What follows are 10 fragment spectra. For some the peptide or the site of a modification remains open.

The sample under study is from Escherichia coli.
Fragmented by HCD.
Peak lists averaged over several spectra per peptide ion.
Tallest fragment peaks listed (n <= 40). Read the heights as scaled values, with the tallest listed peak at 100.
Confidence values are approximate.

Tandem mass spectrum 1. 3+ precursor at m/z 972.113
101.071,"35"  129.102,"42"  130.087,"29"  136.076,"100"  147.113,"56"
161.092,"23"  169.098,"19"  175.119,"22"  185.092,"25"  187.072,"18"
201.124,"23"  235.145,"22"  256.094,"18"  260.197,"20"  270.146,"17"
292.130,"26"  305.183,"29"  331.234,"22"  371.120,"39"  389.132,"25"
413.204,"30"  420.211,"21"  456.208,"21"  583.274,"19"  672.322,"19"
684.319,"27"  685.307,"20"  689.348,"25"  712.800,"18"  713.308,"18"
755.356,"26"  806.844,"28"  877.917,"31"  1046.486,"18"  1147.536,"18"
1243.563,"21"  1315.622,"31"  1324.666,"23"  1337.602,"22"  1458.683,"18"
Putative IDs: {"EGSDIEAGVSLYQIDPATYQATYDSAK + a sodium ion in place of a proton (+21.982 Da) (site open)": "90%"}
Taxon: Escherichia coli
Fragment assignments:
- 101.07: immonium Q
- 129.10: y(1)-H2O
- 130.09: y(1)-NH3
- 136.08: immonium Y
- 147.11: y(1)
- 169.10: internal-PA
- 187.07: b(2)
- 201.12: y(2)-NH3
- 256.09: b(3)-H2O
- 270.15: internal-PAT
- 292.13: internal-YQ
- 305.18: y(3)
- 371.12: b(4)-H2O
- 389.13: b(4)
- 420.21: y(4)
- 583.27: y(5)
- 684.32: y(6)
- 755.36: y(7)
- 1046.49: y(9)
- 1147.54: y(10)
- 1243.56: b(12)
- 1315.62: y(12)

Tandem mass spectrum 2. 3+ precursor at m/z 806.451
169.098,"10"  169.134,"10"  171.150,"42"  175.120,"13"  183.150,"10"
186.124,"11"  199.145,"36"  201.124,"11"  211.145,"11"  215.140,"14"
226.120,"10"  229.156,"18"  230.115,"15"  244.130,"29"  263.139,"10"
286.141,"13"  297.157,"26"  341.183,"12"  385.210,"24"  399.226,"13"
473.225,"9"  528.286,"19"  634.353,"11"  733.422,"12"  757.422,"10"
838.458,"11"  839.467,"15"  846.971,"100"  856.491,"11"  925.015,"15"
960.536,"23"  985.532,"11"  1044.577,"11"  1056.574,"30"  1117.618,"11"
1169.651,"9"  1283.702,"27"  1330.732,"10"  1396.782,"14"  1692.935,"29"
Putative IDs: {"VVADIAGVPAQINIAEVRKPELD": "99%"}
PTMs: none | Molecular formula: C107H181N29O34 | Calculated mass: 2416.3326 Da | Taxon: Escherichia coli | Order taken from the database: A3-D4, G7-V8, P9-Q11, R18-K19, P20-D23
Fragment assignments:
- 169.10: internal-PA
- 171.15: a(2)
- 199.15: b(2)
- 286.14: internal-VAD
- 297.16: internal-PAQ
- 385.21: b(4)
- 399.23: internal-VADI
- 473.23: y(4)
- 757.42: y(6)
- 839.47: y(7)-NH3
- 846.97: y(15)^2
- 856.49: y(7)
- 925.02: y(17)^2
- 960.54: y(18)^2
- 985.53: y(8)
- 1056.57: y(9)
- 1169.65: y(10)
- 1283.70: y(11)
- 1396.78: y(12)
- 1692.94: y(15)

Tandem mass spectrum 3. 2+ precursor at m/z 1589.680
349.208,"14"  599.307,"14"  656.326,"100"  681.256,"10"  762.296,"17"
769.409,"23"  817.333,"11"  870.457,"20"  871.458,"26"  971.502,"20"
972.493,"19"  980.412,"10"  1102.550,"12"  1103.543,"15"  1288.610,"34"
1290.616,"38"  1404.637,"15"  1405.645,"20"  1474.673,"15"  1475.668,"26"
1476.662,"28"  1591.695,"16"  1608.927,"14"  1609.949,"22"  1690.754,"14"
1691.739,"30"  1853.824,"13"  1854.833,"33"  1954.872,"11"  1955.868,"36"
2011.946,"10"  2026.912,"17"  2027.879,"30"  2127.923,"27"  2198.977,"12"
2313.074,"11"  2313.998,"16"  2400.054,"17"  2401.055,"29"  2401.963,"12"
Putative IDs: {"YADN[+0.9840]TDVSNATATYTDADGEMTTIGSYTTK": "45%", "YADNTDVSN[+0.9840]ATATYTDADGEMTTIGSYTTK": "40%"}
The fragments leave the site open.
Fragment assignments (first sequence):
- 349.21: y(3)
- 599.31: y(5)
- 656.33: y(6)
- 762.30: b(7)-H2O
- 769.41: y(7)
- 870.46: y(8)
- 971.50: y(9)
- 972.49: y(9) iso1
- 1102.55: y(10)
- 1103.54: y(10) iso1
- 1288.61: y(12)
- 1474.67: y(14)
- 1475.67: y(14) iso1
- 1476.66: y(14) iso2
- 1690.75: y(16)
- 1853.82: y(17)
- 1954.87: y(18)

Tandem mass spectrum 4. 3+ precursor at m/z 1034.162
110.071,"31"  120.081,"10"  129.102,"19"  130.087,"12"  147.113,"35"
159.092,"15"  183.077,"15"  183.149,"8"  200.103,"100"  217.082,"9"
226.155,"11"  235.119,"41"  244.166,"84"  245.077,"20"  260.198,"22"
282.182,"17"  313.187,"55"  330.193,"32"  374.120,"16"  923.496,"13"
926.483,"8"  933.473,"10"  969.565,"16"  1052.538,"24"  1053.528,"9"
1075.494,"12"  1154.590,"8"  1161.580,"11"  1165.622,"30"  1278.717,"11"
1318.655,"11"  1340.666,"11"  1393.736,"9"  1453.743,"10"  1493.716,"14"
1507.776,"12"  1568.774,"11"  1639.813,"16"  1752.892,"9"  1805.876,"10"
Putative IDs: {"DNLLM[+15.9949]RM[+15.9949]KDEEWNDIIETNLSSVFR": "75%", "DNLLM[+15.9949]RMKDEEW[+15.9949]NDIIETNLSSVFR": "10%", "DNLLMRM[+15.9949]KDEEW[+15.9949]NDIIETNLSSVFR": "5%"}
The fragments leave the site open.
Taxon: Escherichia coli
Fragment assignments (first sequence):
- 120.08: immonium F
- 159.09: immonium W
- 923.50: y(8)
- 1052.54: y(9)
- 1053.53: y(9) iso1
- 1165.62: y(10)
- 1278.72: y(11)
- 1393.74: y(12)
- 1507.78: y(13)
- 1805.88: y(15)-NH3

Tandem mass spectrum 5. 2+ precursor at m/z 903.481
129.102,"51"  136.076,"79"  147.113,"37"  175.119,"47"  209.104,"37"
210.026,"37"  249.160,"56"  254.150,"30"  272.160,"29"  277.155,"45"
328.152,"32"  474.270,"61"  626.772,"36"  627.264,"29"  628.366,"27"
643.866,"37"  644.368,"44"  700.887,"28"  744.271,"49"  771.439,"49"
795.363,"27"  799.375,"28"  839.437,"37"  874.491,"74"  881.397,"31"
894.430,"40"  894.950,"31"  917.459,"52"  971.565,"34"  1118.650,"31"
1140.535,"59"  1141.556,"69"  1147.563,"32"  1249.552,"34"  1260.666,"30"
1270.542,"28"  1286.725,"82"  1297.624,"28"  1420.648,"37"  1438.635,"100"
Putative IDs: {"YLENPANAQAFAQLKK": "90%"}
PTMs: none | Molecular formula: C82H128N22O24 | Calculated mass: 1804.9472 Da | Taxon: Escherichia coli | Order taken from the database: Y1-L2, P5-K15
Fragment assignments:
- 129.10: y(1)-H2O
- 136.08: immonium Y
- 147.11: y(1)
- 249.16: a(2)
- 277.16: b(2)
- 643.87: y(12)^2
- 644.37: y(12)^2 iso1
- 700.89: y(13)^2
- 1286.73: y(12)

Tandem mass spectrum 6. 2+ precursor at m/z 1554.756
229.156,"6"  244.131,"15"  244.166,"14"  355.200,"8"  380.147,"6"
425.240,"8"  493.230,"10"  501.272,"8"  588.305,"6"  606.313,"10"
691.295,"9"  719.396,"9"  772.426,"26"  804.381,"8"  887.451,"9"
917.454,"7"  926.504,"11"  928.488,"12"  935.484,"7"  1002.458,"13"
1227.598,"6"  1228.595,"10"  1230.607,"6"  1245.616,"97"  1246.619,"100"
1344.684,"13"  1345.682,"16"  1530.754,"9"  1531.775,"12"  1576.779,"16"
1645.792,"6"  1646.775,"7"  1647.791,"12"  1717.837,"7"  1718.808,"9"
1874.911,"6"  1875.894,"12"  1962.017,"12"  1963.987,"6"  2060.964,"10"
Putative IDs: {"YSELLLSELGQGTADWVPN[+0.9840]FDGTLQEPK": "75%", "YSELLLSELGQ[+0.9840]GTADWVPNFDGTLQEPK": "25%"}
The fragments leave the site open.
Taxon: Escherichia coli
Fragment assignments (first sequence):
- 244.17: y(2)
- 355.20: y(3)-H2O
- 380.15: b(3)
- 493.23: b(4)
- 501.27: y(4)
- 588.31: b(5)-H2O
- 606.31: b(5)
- 719.40: b(6)
- 772.43: y(7)
- 887.45: y(8)
- 917.45: b(8)-H2O
- 935.48: b(8)
- 1002.46: y(18)^2
- 1228.60: y(11)-H2O
- 1246.62: y(11)
- 1345.68: y(12)
- 1531.78: y(13)
- 1646.78: y(14)
- 1647.79: y(14) iso1
- 1717.84: y(15)
- 1875.89: y(17)
- 2060.96: y(19)

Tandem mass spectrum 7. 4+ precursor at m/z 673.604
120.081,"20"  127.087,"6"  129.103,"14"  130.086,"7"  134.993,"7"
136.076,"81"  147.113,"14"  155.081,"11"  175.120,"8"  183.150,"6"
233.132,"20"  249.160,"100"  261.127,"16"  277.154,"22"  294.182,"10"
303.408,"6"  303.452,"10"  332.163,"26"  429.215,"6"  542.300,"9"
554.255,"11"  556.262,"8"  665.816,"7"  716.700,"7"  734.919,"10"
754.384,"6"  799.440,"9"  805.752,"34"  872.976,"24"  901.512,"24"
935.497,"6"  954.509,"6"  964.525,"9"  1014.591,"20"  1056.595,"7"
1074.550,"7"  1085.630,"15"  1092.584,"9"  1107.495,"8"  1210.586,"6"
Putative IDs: {"YIGPIYDHAQTQVLQAEKGWVFK": "90%"}
PTMs: none | Molecular formula: C127H187N31O34 | Calculated mass: 2690.3857 Da | Order taken from the database: Y1-I2, G3-I5, Y6-D7, H8-L14, A16-V21
Fragment assignments:
- 120.08: immonium F
- 127.09: internal-GP-CO
- 129.10: y(1)-H2O
- 130.09: y(1)-NH3
- 136.08: immonium Y
- 147.11: y(1)
- 155.08: internal-GP
- 249.16: a(2)
- 277.15: b(2)
- 294.18: y(2)
- 429.22: internal-AQTQ
- 716.70: y(18)^3
- 805.75: y(21)^3
- 935.50: y(16)^2
- 964.53: y(8)
- 1074.55: y(18)^2
- 1092.58: y(9)

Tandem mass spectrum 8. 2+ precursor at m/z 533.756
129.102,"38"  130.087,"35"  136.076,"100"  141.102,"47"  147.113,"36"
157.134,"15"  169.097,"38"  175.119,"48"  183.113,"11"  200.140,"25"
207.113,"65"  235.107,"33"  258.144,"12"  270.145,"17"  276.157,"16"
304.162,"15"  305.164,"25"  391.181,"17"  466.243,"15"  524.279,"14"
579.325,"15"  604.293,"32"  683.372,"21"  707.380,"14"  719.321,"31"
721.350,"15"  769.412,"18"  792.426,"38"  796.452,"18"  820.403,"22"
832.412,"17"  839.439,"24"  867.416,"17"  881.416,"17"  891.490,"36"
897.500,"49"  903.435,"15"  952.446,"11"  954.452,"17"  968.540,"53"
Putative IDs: {"YAIN[+0.9840]GGVDEK": "99%"}
PTMs: deamidation on N4 | Molecular formula: C46H71N11O18 | Calculated mass: 1065.4979 Da | Order taken from the database: G5-V7
Fragment assignments:
- 129.10: y(1)-H2O
- 130.09: y(1)-NH3
- 136.08: immonium Y
- 147.11: y(1)
- 207.11: a(2)
- 235.11: b(2)
- 258.14: y(2)-H2O
- 276.16: y(2)
- 391.18: y(3)
- 604.29: y(6)
- 719.32: y(7)
- 832.41: y(8)
- 903.44: y(9)

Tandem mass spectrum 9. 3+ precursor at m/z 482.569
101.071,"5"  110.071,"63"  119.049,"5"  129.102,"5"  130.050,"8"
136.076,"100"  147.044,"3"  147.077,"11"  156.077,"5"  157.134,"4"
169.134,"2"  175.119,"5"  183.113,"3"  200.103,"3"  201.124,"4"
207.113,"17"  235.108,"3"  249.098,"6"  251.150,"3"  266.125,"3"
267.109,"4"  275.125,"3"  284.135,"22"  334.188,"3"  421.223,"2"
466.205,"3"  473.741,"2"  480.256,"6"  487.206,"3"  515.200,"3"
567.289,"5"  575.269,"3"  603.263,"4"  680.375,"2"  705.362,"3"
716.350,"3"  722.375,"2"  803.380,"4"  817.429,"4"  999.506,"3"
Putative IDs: {"YAQEHHLSPVHQ": "99%"}
PTMs: none | Molecular formula: C64H92N20O19 | Calculated mass: 1444.6848 Da | Taxon: Escherichia coli | Order taken from the database: Y1-A2, Q3-H5, P9-V10
Fragment assignments:
- 101.07: immonium Q
- 110.07: immonium H
- 130.05: y(1)-NH3
- 136.08: immonium Y
- 147.08: y(1)
- 183.11: internal-LS-H2O
- 200.10: internal-AQ
- 201.12: internal-LS
- 207.11: a(2)
- 235.11: b(2)
- 251.15: internal-HL
- 266.13: y(2)-H2O
- 267.11: y(2)-NH3
- 275.13: internal-HH
- 284.14: y(2)
- 334.19: internal-PVH
- 421.22: internal-SPVH
- 466.21: internal-AQEH
- 480.26: y(4)
- 567.29: y(5)
- 680.38: y(6)
- 817.43: y(7)

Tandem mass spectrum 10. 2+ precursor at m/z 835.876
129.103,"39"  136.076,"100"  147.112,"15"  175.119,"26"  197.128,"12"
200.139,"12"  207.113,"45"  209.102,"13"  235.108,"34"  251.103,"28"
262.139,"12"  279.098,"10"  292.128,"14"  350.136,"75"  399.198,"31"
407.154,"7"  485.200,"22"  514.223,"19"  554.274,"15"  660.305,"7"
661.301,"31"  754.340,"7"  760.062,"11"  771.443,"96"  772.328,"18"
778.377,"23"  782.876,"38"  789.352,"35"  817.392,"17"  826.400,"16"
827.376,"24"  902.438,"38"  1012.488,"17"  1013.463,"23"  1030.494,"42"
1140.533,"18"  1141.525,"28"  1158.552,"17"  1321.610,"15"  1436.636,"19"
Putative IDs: {"YADYQQIQFN[+0.9840]HDK": "99%"}
PTMs: deamidation on N10 | Molecular formula: C75H103N19O25 | Calculated mass: 1669.7373 Da | Taxon: Escherichia coli | Order taken from the database: none
Fragment assignments:
- 129.10: y(1)-H2O
- 136.08: immonium Y
- 147.11: y(1)
- 207.11: a(2)
- 235.11: b(2)
- 251.10: internal-DY-CO
- 262.14: y(2)
- 279.10: internal-DY
- 292.13: internal-YQ
- 350.14: b(3)
- 399.20: y(3)
- 407.15: internal-DYQ
- 514.22: y(4)
- 661.30: y(5)
- 754.34: y(12)^2
- 772.33: y(6)-NH3
- 789.35: y(6)
- 827.38: prec-NH3^2
- 902.44: y(7)
- 1012.49: y(8)-H2O
- 1013.46: y(8)-NH3
- 1030.49: y(8)
- 1141.53: y(9)-NH3
- 1158.55: y(9)
- 1321.61: y(10)
- 1436.64: y(11)